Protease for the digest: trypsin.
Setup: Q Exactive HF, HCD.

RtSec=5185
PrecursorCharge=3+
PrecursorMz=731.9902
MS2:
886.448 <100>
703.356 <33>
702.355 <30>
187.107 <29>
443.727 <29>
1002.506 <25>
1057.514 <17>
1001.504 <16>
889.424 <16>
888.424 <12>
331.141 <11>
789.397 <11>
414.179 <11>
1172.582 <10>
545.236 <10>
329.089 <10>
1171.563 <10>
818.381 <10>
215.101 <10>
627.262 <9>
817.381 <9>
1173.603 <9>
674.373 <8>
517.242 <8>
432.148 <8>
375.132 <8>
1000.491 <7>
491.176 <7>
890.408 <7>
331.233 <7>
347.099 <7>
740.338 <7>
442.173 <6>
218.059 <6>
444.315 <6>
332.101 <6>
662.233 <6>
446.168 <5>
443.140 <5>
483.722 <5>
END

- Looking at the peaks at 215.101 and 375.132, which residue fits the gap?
  The spacing comes out at 160.031. That corresponds to cysteine (C) with carbamidomethylation, residue mass 160.031.

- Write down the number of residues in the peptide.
  20 residues.

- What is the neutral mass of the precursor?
  Applying (m/z − 1.00728) × 3 yields 2192.949 Da.

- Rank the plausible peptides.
  DVC(+57.02)GLC(+57.02)GNFNGNPDDDLALK
How sure: very strong

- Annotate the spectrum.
  a2 187.107, b2 215.101, C(+57.02)G internal 218.059, C(+57.02)GL internal 331.141, y3 331.233, C(+57.02)GN internal 332.101, b3 375.132, PDDD internal 443.140, y8^2 443.727, y4 444.315, a5 517.242, b5 545.236, PDDDLA internal 627.262, y6 674.373, y7 789.397, y8 886.448, y9 1000.491, y10 1057.514, y11 1171.563
Probable co-eluting peptide: EC(+57.02)GILADPEGPFR, charge 2, m/z 730.85; its peaks: b3 347.099, y6 702.355, y7 817.381, y9 1001.504